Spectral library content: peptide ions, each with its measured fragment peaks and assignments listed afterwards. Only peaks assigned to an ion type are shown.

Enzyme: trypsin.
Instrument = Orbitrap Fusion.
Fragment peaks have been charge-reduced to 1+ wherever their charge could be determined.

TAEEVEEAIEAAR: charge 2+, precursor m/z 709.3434
	102.06, 25 [immonium E]
	145.10, 48 [a2]
	173.09, 77 [b2]
	175.12, 54 [y1]
	302.13, 15 [b3]
	317.19, 16 [y3]
	431.18, 21 [b4]
	630.36, 27 [y6]
	759.40, 39 [y7]
	888.44, 100 [y8]
	987.50, 47 [y9]
P(correct): 99%

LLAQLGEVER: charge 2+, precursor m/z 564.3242
	112.09, 7 [immonium R-NH3]
	157.13, 7 [int LA-CO]
	158.09, 7 [y1-NH3]
	175.12, 53 [y1]
	185.13, 8 [int LA]
	199.18, 90 [a2]
	200.10, 24 [int AQ]
	227.18, 61 [b2]
	313.19, 11 [int LAQ]
	403.23, 7 [y3]
	426.27, 8 [b4]
	589.30, 73 [y5]
	702.38, 66 [y6]
	830.44, 28 [y7]
	901.48, 100 [y8]
	1014.56, 6 [y9]
P(correct): 99%